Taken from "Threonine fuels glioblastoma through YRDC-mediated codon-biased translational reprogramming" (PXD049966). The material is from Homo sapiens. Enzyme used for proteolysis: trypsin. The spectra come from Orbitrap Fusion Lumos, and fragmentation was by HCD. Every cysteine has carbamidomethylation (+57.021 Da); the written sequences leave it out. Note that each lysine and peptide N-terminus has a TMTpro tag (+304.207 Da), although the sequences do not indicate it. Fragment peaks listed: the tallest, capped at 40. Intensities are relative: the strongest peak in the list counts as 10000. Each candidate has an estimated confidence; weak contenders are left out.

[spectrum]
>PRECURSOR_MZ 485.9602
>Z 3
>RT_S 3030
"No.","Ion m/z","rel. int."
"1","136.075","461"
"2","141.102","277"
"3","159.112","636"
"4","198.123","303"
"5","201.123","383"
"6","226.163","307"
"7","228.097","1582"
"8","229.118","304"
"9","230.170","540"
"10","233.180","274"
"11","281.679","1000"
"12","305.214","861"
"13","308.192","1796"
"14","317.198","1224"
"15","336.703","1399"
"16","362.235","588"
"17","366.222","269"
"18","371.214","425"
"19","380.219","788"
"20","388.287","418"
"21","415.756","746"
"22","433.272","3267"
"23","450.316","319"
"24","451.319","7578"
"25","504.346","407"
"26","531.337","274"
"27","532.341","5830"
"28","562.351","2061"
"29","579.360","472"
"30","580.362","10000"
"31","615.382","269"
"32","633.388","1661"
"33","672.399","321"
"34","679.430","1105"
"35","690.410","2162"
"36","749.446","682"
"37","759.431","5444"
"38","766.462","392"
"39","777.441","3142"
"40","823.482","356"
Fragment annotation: 451.32 = y1+ +K, 226.16 = y1++, 580.36 = y2+ +E, 679.43 = y3+ +V, 766.46 = y4+ +S, 823.48 = y5+ +G, 362.24 = b1+ +G, 433.27 = b2+ +A, 532.34 = b3+ +V, 633.39 = b4+ +T, 690.41 = b5+ +G, 777.44 = b6+ +S, 562.35 = y2-H2O+, 281.68 = y2-H2O++, 615.38 = b4-H2O+, 672.40 = b5-H2O+, 759.43 = b6-H2O+, 504.35 = a3+, 749.45 = a6+, 201.12 = internal VT, 229.12 = internal VE, 305.21 = intact tag
Suggested sequence: GAVTGSVEK
Estimated probability: 0.99
Runners-up: n/a
Chemical formula: C51[13C]14H112N12[15N]4O20
Theoretical neutral mass: 1454.8590 Da
Error: -0.1 ppm
Explained intensity: 80%
Bonds covered: 8 of 8
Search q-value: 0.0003
From protein: Perilipin-2 (PLIN2, Q99541)
Residues: 143-151
Neutral mass: 1454.859 Da
Residues the ladder does not order: none